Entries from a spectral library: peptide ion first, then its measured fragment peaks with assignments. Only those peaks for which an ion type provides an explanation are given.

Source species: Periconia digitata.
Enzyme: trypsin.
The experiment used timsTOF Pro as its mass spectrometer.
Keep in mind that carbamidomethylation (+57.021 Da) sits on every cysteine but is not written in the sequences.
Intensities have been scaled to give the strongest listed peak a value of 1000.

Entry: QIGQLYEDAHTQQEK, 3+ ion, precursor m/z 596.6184
[299.1660, 59] b3
[412.1990, 48] y7-H2O(2+)
[532.2700, 42] y4
[633.3160, 157] y5
[681.3140, 436] y11(2+)
[686.3480, 47] b6-NH3
[736.8280, 55] y12-NH3(2+)
[752.3590, 57] y6-H2O
[770.3780, 178] y6
[841.4210, 183] y7
[929.4260, 66] b8-H2O
[956.4370, 121] y8
[1000.4760, 66] b9-H2O
[1067.4830, 111] y9-H2O
[1085.4830, 276] y9
[1248.5460, 890] y10
[1344.6180, 69] y11-NH3
[1361.6281, 37] y11
[1529.6830, 328] y13-NH3
[1546.7020, 1000] y13
[1623.7200, 97] b14-H2O
[1642.7410, 80] y14-NH3
[1659.7880, 80] y14
Confidence: firm